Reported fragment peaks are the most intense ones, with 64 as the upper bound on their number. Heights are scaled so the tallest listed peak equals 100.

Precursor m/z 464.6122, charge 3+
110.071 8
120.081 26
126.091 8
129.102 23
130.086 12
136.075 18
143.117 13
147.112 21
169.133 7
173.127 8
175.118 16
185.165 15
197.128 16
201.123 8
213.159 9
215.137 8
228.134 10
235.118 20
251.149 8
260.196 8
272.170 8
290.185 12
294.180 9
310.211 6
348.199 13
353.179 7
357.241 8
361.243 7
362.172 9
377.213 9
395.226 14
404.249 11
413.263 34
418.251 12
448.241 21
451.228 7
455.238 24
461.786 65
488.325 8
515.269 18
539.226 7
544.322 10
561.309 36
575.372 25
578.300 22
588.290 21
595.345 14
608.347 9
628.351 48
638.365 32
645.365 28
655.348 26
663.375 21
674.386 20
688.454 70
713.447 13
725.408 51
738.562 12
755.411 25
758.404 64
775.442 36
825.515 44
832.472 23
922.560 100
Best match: VQLEPHLTLTLK [0.99]
Modifications: none
Molecular formula: C64H110N16O18
Calculated monoisotopic mass: 1390.8184 Da
Precursor error: -2.6 ppm
Intensity explained: 37%
Cleavages seen: 8 of 11
Precursor neutral mass: 1390.815 Da
Ions assigned:
110.071 8 immonium H
120.081 26 unknown
126.091 8 unknown
129.102 23 y1-18
130.086 12 y1-17
136.075 18 unknown
143.117 13 unknown
147.112 21 y1
169.133 7 unknown
173.127 8 unknown
175.118 16 unknown
185.165 15 unknown
197.128 16 unknown
201.123 8 unknown
213.159 9 unknown
215.137 8 unknown
228.134 10 b2
235.118 20 unknown
251.149 8 unknown
260.196 8 y2
272.170 8 unknown
290.185 12 unknown
294.180 9 unknown
310.211 6 unknown
348.199 13 int. PHL
353.179 7 unknown
357.241 8 unknown
361.243 7 y3
362.172 9 unknown
377.213 9 unknown
395.226 14 unknown
404.249 11 unknown
413.263 34 y7^2
418.251 12 unknown
448.241 21 unknown
451.228 7 unknown
455.238 24 unknown
461.786 65 y8^2
488.325 8 unknown
515.269 18 unknown
539.226 7 unknown
544.322 10 unknown
561.309 36 unknown
575.372 25 y5
578.300 22 unknown
588.290 21 unknown
595.345 14 unknown
608.347 9 unknown
628.351 48 unknown
638.365 32 y11-17^2
645.365 28 unknown
655.348 26 unknown
663.375 21 int. PHLTLT
674.386 20 unknown
688.454 70 y6
713.447 13 unknown
725.408 51 unknown
738.562 12 unknown
755.411 25 unknown
758.404 64 unknown
775.442 36 unknown
825.515 44 y7
832.472 23 unknown
922.560 100 y8

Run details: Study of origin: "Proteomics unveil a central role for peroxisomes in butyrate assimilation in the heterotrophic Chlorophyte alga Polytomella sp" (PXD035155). Organism of origin: Polytomella sp. SAG 198.80. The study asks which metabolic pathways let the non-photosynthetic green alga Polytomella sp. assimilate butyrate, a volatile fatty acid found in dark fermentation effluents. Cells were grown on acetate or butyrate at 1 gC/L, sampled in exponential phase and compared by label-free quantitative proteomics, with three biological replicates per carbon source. The peptides result from digestion with trypsin. The data come from Q Exactive HF.